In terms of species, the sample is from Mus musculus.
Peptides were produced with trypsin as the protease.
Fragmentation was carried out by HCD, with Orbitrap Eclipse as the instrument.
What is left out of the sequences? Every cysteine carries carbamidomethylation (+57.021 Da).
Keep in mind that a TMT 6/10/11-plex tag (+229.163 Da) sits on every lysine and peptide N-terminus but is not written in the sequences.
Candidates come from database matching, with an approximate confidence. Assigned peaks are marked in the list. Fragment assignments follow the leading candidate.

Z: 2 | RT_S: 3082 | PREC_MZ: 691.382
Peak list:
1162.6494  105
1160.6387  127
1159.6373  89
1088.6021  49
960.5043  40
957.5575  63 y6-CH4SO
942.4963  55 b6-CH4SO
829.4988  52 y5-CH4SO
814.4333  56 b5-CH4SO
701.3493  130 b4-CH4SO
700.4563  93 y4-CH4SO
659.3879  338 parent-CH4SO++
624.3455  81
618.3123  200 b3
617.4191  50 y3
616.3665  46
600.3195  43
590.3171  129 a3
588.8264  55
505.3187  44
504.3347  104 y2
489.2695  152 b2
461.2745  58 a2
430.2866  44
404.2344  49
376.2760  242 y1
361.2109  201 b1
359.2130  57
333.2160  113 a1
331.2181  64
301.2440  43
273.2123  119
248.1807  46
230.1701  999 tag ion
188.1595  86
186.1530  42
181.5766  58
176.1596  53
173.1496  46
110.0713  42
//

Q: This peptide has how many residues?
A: It has 7 residues.

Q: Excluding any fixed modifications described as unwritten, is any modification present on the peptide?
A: Yes, this peptide has oxidation on M4.

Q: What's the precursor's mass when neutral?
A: Using (m/z − 1.00728) × 2, the mass is 1380.749 Da.

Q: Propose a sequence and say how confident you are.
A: MQEM(ox)LQK - 98%

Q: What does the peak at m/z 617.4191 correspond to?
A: m/z 617.4191 is identified as y3, representing the last 3 residues (LQK), charge 1+.

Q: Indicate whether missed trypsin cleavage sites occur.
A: No missed cleavages.